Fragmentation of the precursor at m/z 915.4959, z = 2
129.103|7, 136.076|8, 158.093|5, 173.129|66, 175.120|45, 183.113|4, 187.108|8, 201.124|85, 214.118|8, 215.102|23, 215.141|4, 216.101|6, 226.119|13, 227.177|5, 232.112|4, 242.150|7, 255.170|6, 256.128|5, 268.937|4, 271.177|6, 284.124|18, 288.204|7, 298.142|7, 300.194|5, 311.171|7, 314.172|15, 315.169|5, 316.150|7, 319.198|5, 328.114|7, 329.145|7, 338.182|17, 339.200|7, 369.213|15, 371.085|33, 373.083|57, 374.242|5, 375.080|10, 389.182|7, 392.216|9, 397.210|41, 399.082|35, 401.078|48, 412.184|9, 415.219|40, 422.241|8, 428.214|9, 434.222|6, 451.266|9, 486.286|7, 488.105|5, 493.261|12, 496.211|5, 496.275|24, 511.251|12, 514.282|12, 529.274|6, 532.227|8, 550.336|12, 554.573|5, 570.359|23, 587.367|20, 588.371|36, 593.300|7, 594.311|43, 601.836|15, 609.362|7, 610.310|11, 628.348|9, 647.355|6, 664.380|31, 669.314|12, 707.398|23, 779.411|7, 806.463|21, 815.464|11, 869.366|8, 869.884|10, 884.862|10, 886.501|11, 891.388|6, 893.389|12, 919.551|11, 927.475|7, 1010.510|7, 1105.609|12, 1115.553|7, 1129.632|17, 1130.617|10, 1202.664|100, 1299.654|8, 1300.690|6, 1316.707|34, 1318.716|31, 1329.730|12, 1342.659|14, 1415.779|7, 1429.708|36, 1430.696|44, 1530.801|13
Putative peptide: TVVDVNPGEIVITTTGSK (99%)
PTMs: none; Chemical formula: C79H136N20O29; Precursor mass error: -0.5 ppm; Backbone bonds with an ion: 12 of 17; Neutral mass: 1828.977 Da
Peak assignments: 392.22 (y4); 493.26 (y5); 594.31 (y6); 707.40 (y7); 806.46 (y8); 919.55 (y9); 1105.61 (y11); 1202.66 (y12); 601.84 (y12 2+); 1316.71 (y13); 1415.78 (y14); 1530.80 (y15); 201.12 (b2); 300.19 (b3); 415.22 (b4); 514.28 (b5); 129.10 (y1-H2O); 451.27 (y9-H2O 2+); 183.11 (b2-H2O); 397.21 (b4-H2O); 496.28 (b5-H2O); 173.13 (a2); 284.12 (internal-PGE); 311.17 (internal-VNP); 314.17 (internal-VVD); 329.15 (internal-DVN); 428.21 (internal-VDVN); 609.36 (internal-PGEIVI)

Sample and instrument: Enzyme: trypsin. Fragmented by HCD.